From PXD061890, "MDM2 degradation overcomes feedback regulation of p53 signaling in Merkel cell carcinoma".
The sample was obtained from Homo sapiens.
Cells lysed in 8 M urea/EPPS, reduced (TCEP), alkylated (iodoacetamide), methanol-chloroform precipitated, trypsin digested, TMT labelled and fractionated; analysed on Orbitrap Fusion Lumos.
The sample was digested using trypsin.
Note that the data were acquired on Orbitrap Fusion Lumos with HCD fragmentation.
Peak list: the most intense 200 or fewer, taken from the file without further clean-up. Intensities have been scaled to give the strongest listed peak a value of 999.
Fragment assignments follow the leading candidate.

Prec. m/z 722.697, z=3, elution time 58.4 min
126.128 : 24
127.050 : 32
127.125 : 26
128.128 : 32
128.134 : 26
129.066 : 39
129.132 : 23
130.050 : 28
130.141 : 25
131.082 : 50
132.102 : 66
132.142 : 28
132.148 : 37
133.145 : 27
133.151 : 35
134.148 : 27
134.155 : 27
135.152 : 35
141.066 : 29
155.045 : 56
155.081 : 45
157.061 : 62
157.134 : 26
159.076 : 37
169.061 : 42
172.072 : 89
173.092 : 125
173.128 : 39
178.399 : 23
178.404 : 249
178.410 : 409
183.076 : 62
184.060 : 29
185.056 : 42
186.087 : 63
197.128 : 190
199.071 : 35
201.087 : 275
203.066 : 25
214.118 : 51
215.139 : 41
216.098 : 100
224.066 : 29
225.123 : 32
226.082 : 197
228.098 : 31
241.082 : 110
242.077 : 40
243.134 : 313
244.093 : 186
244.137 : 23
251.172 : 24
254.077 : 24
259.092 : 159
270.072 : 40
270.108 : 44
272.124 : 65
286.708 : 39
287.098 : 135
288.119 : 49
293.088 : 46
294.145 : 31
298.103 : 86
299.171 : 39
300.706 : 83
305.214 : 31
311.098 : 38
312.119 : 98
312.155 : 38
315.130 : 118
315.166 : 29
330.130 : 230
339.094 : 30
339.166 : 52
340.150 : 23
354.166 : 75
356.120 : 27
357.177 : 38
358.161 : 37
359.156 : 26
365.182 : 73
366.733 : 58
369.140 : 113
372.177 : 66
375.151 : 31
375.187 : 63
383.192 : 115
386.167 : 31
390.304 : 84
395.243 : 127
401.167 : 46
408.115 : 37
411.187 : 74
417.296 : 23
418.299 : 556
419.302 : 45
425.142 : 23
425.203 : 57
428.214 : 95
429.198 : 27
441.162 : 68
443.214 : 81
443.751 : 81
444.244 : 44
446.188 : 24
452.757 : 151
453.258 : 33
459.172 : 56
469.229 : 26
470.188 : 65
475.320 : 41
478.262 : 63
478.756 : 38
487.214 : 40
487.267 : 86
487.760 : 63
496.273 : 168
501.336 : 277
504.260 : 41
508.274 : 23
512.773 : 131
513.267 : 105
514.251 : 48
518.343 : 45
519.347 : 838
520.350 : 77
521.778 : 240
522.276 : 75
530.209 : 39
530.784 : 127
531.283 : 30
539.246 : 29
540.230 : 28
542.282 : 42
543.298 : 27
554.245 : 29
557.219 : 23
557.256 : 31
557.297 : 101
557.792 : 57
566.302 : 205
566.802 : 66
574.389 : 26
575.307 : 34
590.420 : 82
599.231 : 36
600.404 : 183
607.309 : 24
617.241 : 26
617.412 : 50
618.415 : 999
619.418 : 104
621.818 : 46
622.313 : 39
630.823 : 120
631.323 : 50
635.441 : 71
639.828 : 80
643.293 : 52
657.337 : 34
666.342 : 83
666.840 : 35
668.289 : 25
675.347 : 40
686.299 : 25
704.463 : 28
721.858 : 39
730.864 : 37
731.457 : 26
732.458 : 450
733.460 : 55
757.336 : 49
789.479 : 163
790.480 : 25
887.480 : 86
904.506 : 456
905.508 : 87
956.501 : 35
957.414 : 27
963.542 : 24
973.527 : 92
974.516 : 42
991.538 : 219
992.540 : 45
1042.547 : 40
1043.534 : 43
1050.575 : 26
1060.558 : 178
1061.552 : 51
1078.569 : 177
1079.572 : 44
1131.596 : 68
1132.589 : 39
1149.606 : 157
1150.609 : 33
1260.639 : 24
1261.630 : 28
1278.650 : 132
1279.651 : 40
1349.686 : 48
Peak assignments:
126.128	tag reporter
127.125	tag reporter
128.128	tag reporter
128.134	tag reporter
129.132	tag reporter
130.141	tag reporter
131.082	internal-SA-CO
132.142	tag reporter
132.148	tag reporter
133.145	tag reporter
133.151	tag reporter
134.148	tag reporter
134.155	tag reporter
135.152	tag reporter
141.066	internal-SA-H2O
159.076	internal-SA
172.072	internal-NG
173.092	internal-AE-CO
183.076	internal-AE-H2O
185.056	internal-DS-H2O
186.087	internal-AN
201.087	internal-AE
203.066	internal-DS
214.118	internal-VN
216.098	internal-NE-CO
226.082	internal-NE-H2O
241.082	internal-EE-H2O
243.134	y2-H2O
244.093	internal-NE
244.137	y2-H2O 13C
259.092	internal-EE
270.108	internal-SAE-H2O
272.124	internal-AEA
287.098	internal-NGD
288.119	internal-SAE
299.171	internal-LAN
305.214	cleaved tag
312.119	internal-EAE-H2O
315.130	internal-ANE
315.166	internal-TVN
330.130	internal-EAE
354.166	internal-EEL-H2O
357.177	y3-H2O
358.161	y3-NH3
359.156	internal-SAEA
372.177	internal-EEL
375.151	internal-SSAE
375.187	y3
386.167	internal-VNGD
390.304	a1
401.167	internal-AEAE
418.299	b1
419.302	b1 13C
428.214	y4-H2O
429.198	y4-NH3
443.214	internal-AEEL
459.172	internal-EAEE
501.336	b2-H2O
519.347	b2
520.350	b2 13C
542.282	y5-NH3
590.420	a3
600.404	b3-H2O
618.415	b3
619.418	b3 13C
704.463	a4
732.458	b4
733.460	b4 13C
789.479	b5
790.480	b5 13C
887.480	b6-NH3
904.506	b6
905.508	b6 13C
963.542	a7
973.527	b7-H2O
974.516	b7-NH3
991.538	b7
992.540	b7 13C
1050.575	a8
1060.558	b8-H2O
1078.569	b8
1079.572	b8 13C
1131.596	b9-H2O
1149.606	b9
1150.609	b9 13C
1260.639	b10-H2O
1261.630	b10-NH3
1278.650	b10
1279.651	b10 13C
1349.686	b11
First choice: (+304.21)-ITVNGDSSAEAEELANEI
Confidence: 99%
Mods: a TMTpro tag on the N-terminus
Matched intensity: 60%
Backbone bonds with an ion: 12 of 17
Protein: N-alpha-acetyltransferase 15, NatA auxiliary subunit (NAA15, Q9BXJ9)
Protein positions: 849-866
Taxon: Homo sapiens
Residues the ladder does not order: E12-A15, N16-I18